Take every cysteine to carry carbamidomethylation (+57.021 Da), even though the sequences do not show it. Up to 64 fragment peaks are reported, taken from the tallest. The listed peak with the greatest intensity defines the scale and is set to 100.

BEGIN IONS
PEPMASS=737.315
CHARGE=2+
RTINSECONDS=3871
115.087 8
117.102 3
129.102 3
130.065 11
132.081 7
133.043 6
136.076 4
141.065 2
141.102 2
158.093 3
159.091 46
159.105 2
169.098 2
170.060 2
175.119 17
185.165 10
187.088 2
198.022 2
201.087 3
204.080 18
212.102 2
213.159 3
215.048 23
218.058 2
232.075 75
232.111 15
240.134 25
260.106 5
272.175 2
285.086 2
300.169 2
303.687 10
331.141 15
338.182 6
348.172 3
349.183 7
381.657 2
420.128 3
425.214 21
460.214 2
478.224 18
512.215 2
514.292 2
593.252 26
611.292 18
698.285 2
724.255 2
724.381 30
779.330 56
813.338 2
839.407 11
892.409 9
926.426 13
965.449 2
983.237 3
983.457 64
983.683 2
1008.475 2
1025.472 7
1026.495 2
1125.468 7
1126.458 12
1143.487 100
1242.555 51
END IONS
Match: ACVCGSDLWSYR
ID confidence: secure, 99%
PTMs: only the fixed ones | Monoisotopic mass: 1472.6177 Da | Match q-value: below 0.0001
Labelled peaks: y(1) (175.119); y(2) (338.182); y(3) (425.214); y(4) (611.292); y(5) (724.381); y(6) (839.407); y(8) (983.457); y(9) (1143.487); y(10) (1242.555); b(2) (232.075); b(3) (331.141); y(1)-17 (158.093); y(8)-18 (965.449); y(9)-18 (1125.468); y(9)-17 (1126.458); a(2) (204.080); CG internal (218.058); CV-28 internal (232.111); CV internal (260.106); LW-28 internal (272.175); LW internal (300.169); immonium C(cam) (133.043); immonium Y (136.076); immonium W (159.091)

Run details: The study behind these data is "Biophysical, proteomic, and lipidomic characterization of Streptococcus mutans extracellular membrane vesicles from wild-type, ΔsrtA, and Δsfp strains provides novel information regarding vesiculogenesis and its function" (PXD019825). Sample species: Streptococcus mutans serotype C. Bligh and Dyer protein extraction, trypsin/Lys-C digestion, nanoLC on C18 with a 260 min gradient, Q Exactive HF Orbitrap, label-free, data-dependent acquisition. Sample conditions: material: cytoplasmic membrane; medium: Terleckyj defined medium; genotype: wild type. Proteolytic enzyme: trypsin. The instrument used was Q Exactive HF.